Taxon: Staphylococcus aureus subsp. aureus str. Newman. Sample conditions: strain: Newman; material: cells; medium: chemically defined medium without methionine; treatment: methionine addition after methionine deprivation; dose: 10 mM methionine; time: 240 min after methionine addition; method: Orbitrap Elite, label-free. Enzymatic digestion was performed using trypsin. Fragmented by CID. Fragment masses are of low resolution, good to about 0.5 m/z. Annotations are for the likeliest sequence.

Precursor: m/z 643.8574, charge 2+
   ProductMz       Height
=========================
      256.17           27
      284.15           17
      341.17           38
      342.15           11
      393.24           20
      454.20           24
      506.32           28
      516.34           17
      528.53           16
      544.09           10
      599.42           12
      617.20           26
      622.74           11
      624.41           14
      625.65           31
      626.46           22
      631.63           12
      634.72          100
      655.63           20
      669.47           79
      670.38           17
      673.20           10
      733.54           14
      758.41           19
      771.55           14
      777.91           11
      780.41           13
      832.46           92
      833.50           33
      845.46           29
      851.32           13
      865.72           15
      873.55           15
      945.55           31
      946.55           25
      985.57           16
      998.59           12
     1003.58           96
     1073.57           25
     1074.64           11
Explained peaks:
y4	516.34
y6	758.41
y7	845.46
y8	946.55
y9	1003.58
b2	284.15
b3	341.17
b7	771.55
b9	998.59
b6-H2O	624.41
a2	256.17
precursor-H2O++	634.72
Rank 1: [+57.0215]-ILGTSLENLNR
P(correct): 0.65